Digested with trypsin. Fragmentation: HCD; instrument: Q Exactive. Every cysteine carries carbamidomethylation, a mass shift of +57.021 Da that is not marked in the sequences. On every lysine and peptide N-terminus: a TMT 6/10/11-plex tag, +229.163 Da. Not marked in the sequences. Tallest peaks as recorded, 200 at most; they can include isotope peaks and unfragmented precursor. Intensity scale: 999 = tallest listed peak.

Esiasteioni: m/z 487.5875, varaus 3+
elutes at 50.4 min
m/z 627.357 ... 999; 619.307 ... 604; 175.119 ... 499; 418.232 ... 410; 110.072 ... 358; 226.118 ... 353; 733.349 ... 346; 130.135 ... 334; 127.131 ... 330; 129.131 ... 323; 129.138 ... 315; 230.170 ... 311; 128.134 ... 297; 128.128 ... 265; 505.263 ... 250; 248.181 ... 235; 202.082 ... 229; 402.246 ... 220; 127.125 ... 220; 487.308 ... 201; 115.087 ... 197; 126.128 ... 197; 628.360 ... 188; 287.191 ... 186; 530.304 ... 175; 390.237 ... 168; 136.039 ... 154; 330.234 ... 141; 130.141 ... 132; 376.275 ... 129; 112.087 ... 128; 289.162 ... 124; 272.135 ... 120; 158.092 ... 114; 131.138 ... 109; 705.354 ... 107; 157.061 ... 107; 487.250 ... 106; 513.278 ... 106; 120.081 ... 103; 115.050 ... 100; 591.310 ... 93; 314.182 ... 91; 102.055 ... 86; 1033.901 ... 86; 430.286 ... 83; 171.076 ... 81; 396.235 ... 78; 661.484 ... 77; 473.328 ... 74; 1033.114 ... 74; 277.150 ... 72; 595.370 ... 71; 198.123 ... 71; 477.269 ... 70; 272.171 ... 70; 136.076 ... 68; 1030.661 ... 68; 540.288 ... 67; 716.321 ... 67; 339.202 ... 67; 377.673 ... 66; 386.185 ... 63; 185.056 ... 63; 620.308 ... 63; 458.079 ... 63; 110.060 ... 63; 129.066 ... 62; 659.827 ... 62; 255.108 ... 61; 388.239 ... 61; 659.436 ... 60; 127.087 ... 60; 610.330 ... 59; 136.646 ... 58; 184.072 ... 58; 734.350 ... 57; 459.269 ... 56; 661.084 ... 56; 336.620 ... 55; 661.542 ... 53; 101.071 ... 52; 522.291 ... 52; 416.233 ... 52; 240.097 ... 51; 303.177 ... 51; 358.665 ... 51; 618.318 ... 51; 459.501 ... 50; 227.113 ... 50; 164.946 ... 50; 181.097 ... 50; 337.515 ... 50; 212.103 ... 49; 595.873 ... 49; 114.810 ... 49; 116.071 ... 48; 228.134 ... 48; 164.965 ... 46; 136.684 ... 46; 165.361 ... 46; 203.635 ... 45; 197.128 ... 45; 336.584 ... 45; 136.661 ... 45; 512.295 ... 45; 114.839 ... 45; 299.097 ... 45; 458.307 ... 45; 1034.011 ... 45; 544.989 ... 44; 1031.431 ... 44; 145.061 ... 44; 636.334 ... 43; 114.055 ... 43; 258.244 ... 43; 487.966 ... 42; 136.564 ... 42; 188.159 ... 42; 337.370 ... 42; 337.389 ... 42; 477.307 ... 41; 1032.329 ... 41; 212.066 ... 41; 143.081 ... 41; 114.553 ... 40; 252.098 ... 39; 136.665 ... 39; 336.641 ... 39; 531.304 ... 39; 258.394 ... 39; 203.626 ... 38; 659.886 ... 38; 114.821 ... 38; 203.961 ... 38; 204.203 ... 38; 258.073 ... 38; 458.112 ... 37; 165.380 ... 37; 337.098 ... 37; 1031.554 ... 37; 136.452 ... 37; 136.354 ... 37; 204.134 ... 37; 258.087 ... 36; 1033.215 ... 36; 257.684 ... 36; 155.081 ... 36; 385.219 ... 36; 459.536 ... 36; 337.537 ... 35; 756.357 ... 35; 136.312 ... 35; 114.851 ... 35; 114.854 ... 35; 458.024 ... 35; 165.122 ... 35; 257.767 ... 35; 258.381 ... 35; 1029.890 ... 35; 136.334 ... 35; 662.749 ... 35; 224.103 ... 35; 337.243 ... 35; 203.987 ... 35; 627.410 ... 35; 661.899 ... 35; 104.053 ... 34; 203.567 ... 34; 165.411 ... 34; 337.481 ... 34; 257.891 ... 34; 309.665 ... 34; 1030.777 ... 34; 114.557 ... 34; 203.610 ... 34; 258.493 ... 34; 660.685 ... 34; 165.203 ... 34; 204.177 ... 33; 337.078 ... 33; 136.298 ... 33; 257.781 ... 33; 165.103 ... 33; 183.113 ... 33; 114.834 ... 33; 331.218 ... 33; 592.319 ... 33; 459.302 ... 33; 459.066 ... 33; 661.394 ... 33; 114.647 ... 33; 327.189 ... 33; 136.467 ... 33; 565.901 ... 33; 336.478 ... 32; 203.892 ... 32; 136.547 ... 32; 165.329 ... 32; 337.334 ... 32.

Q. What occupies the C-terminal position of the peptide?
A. R, arginine.

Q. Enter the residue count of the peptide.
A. 11 residues in total.

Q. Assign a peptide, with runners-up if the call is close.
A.
1. GMSNNTPQLNR, 0.99

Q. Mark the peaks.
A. 627.357 (y5) | 619.307 (b4) | 175.119 (y1) | 418.232 (b2) | 226.118 (internal PQ) | 733.349 (b5) | 130.135 (reporter) | 127.131 (reporter) | 129.131 (reporter) | 129.138 (reporter) | 230.170 (whole tag) | 128.134 (reporter) | 128.128 (reporter) | 505.263 (b3) | 202.082 (internal SN) | 402.246 (y3) | 127.125 (reporter) | 126.128 (reporter) | 628.360 (y5 iso1) | 287.191 (b1) | 530.304 (y4) | 390.237 (a2) | 130.141 (reporter) | 112.087 (Imm-R-NH3) | 289.162 (y2) | 272.135 (y2-NH3) | 158.092 (y1-NH3) | 131.138 (reporter) | 705.354 (a5) | 513.278 (y4-NH3) | 591.310 (a4) | 314.182 (y5(2+)) | 198.123 (internal PQ-CO) | 477.269 (a3) | 716.321 (b5-NH3) | 339.202 (internal PQL) | 620.308 (b4 iso1) | 610.330 (y5-NH3) | 184.072 (internal SN-H2O) | 734.350 (b5 iso1) | 101.071 (Imm-Q) | 228.134 (internal LN) | 512.295 (y4-H2O) | 531.304 (y4 iso1) | 385.219 (y3-NH3) | 104.053 (Imm-M) | 592.319 (a4 iso1)

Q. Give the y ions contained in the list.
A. y1, y2, y3, y4 and y5.